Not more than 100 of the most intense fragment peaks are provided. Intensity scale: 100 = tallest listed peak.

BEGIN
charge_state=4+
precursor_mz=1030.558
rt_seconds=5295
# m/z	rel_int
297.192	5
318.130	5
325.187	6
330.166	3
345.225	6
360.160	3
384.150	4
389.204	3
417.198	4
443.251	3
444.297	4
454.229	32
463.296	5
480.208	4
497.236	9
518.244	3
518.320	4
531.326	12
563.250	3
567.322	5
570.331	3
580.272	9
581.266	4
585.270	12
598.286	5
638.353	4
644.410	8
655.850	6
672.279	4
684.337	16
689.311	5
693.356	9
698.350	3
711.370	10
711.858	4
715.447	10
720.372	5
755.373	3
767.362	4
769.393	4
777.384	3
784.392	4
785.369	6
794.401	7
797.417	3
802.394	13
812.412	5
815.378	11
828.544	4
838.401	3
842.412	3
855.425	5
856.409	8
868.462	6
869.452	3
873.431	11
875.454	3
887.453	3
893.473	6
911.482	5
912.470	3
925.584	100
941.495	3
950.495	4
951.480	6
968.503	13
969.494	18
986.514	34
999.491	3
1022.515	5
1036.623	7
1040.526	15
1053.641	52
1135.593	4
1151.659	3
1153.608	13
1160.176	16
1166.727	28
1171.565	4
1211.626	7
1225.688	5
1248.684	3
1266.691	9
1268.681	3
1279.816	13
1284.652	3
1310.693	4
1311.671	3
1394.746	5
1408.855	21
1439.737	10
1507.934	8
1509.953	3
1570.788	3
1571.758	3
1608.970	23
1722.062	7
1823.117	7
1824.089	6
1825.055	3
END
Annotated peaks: b3 = 318.130, PAGV internal = 325.187, TVE internal = 330.166, y3 = 345.225, VEM internal = 360.160, PGDN internal = 384.150, a4 = 389.204, b4 = 417.198, ITVE internal = 443.251, y4 = 444.297, PAGVE internal = 454.229, y9^2 = 463.296, PGDNL internal = 497.236, b5 = 518.244, y10-H2O^2 = 518.320, y5 = 531.326, PAGVEM internal = 585.270, PGDNLT internal = 598.286, y6 = 644.410, b7-NH3 = 672.279, b7 = 689.311, y7 = 715.447, b8-H2O = 784.392, b8-NH3 = 785.369, b8 = 802.394, b9-H2O = 855.425, b9-NH3 = 856.409, b9 = 873.431, y9 = 925.584, b10-H2O = 968.503, b10-NH3 = 969.494, b10 = 986.514, y10-NH3 = 1036.623, y10 = 1053.641, y22-NH3^2 = 1151.659, y22^2 = 1160.176, y11 = 1166.727, b13 = 1211.626, y23^2 = 1225.688, y12 = 1279.816, b14 = 1310.693, y13 = 1408.855, b15 = 1439.737, y14 = 1507.934, b16 = 1570.788, y15 = 1608.970, y16 = 1722.062, y17 = 1823.117
Rank 1: TTDVTGNIALPAGVEMVMPGDNLTITVELIQPIALSVGLR
Assignment confidence: 0.99
Also possible: none
Modifications: none | Calculated monoisotopic mass: 4118.2007 Da | Matched intensity: 69% | Precursor neutral mass: 4118.203 Da | Order taken from the database: T1-D3, G6-N7, P11-G13, P19-L23, P32-I33, G38-R40

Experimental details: Species sampled: Maribacter sp. MAR_2009_72. Recorded for this sample: strain: MAR_2009_72 (DSM 29384); material: cells; medium: HaHa_100V with 0.3 g/L casamino acids; treatment: galactose; dose: 2 g/L; time: harvest at OD600 0.25. The peptides result from digestion with trypsin. Fragmentation by HCD; spectra measured on Q Exactive HF.